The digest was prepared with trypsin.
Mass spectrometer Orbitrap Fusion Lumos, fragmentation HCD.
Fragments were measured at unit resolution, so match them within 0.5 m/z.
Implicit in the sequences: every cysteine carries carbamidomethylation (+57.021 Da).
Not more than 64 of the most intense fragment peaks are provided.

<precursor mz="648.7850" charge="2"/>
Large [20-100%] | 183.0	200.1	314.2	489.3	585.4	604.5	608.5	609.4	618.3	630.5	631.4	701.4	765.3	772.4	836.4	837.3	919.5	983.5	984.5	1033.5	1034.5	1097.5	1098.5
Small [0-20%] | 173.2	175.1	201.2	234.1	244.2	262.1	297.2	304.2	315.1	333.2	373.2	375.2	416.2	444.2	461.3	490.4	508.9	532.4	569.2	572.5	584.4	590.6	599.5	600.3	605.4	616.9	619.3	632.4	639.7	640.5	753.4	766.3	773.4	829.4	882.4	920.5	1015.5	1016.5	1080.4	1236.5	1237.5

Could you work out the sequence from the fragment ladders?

The precursor's neutral mass is 1295.555 Da, given m/z 648.7850 and charge 2+.

y series, read from the C-terminus, beginning at water plus a proton (19.018):
y1 175.1: +156.1 = R
y2 304.2: +129.1 = E
y3 375.2: +71.0 = A
y4 489.3: +114.1 = N
y5 618.3: +129.0 = E
y6 765.3: +147.0 = a gap consistent with F, or M(+15.99)
y7 836.4: +71.1 = A
y8 983.5: +147.1 = F
y9 1097.5: +114.0 = N
MH+ exceeds the last y ion by 199.1, corresponding to possibly A + K/Q (order not shown)

Series: b; read from: N-terminus; start: a proton (1.007):
b2 200.1: +199.1 = possibly A + K/Q (order not shown)
b3 314.2: +114.1 = N
b4 461.3: +147.1 = F
b5 532.4: +71.1 = A

Combined: {199.1}NFA{147.0}ENAER. These steps give only the mass of each gap.

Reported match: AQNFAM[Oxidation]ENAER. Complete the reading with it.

199.1: AQ, 199.096 by calculation
147.0: M[Oxidation], 147.035 by calculation
Total: 1295.556 Da calculated, 1295.555 Da from the precursor.

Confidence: very high
Fragment annotation:
mz,ion
175.1,y1+
183.0,b2-NH3+
200.1,b2+
297.2,b3-NH3+
304.2,y2+
314.2,b3+
375.2,y3+
444.2,b4-NH3+
461.3,b4+
489.3,y4+
490.4,y4+ isotope
532.4,b5+
618.3,y5+
619.3,y5+ isotope
639.7,precursor-H2O++
765.3,y6+
766.3,y6+ isotope
836.4,y7+
837.3,y7+ isotope
983.5,y8+
984.5,y8+ isotope
1097.5,y9+
1098.5,y9+ isotope